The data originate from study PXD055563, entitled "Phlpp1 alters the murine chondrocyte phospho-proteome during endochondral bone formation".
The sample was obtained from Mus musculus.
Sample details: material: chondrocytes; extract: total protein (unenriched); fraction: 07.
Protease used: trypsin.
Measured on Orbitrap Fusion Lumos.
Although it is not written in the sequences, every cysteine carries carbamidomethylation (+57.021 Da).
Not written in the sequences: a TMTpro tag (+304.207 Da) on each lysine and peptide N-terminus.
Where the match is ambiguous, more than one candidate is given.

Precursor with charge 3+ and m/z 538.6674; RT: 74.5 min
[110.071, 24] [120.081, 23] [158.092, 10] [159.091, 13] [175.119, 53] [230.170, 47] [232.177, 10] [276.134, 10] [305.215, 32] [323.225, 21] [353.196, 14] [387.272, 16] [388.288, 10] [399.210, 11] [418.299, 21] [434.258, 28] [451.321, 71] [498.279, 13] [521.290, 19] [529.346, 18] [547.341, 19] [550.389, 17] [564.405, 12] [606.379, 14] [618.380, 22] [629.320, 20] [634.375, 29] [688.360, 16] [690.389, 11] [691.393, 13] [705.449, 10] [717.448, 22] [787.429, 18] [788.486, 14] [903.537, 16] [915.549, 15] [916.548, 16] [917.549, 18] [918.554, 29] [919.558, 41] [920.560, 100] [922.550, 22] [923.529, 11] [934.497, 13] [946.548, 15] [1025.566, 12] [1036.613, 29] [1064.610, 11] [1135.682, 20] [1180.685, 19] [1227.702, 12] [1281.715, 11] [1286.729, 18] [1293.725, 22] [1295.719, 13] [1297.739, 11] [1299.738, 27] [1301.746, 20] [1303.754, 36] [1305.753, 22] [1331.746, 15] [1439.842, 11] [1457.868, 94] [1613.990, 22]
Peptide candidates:
1) ERDVFLVK | 90%
Modified residues: only the fixed ones; Calculated monoisotopic mass: 1612.9798 Da; Mass error: +0.4 ppm; Intensity explained: 21%; Bonds covered: 4 of 7; Protein: Set1/Ash2 histone methyltransferase complex subunit ASH2 (Ash2l, Q91X20)
Interpreted peaks:
451.321 → y1
550.389 → y2
434.258 → b1
353.196 → b3^2+
1064.610 → b6
688.360 → b3-NH3
787.429 → b4-NH3
934.497 → b5-NH3
1036.613 → a6
1613.990 → precursor
120.081 → F immonium
305.215 → cleaved tag